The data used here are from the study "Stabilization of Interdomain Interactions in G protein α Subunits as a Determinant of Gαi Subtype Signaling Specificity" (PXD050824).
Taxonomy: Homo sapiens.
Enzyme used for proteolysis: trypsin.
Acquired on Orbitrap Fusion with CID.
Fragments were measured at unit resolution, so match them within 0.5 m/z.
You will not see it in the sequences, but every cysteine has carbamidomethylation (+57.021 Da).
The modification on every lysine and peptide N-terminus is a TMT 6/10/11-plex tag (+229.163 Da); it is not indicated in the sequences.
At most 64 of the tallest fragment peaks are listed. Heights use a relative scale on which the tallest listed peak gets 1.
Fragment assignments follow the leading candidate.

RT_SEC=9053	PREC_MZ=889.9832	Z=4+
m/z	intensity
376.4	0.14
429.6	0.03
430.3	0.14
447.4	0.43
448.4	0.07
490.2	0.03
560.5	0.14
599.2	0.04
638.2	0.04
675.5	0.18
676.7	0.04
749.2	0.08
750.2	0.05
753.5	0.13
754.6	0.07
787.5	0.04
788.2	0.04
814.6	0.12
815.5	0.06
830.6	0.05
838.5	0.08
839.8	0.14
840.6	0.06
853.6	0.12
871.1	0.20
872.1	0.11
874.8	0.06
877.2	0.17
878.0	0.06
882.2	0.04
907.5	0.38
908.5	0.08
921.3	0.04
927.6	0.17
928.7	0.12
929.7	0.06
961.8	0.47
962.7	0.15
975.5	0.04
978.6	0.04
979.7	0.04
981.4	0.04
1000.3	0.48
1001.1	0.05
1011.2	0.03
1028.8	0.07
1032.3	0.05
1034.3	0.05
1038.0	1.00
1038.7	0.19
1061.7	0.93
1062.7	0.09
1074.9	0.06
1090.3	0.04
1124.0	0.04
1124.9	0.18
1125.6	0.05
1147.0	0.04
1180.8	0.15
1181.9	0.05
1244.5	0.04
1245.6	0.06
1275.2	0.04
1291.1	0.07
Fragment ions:
376.4,y(1)
430.3,b(2)
447.4,y(2)
448.4,y(2) M+1
560.5,y(3)
675.5,y(4)
676.7,y(4) M+1
753.5,b(5)
754.6,b(5) M+1
830.6,b(14)-18^2+
838.5,y(5)
839.8,b(14)^2+
907.5,b(7)
908.5,b(7) M+1
978.6,b(8)
1180.8,b(20)^2+
First choice: TVPPEPGAPVDFQLLTQQVIQCAYDIAK
Match probability: 0.90
Precursor mass error: -0.4 ppm
Explained intensity: 27%
Bonds covered: 11 of 27
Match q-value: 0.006
Protein match: ARF GTPase-activating protein GIT1 (GIT1, Q9Y2X7)
Taxon: Homo sapiens
Precursor neutral mass: 3555.904 Da
Order not shown by the fragments: T1-V2, P3-E5, P6-G7, P9-L14, L15-I20, Q21-A23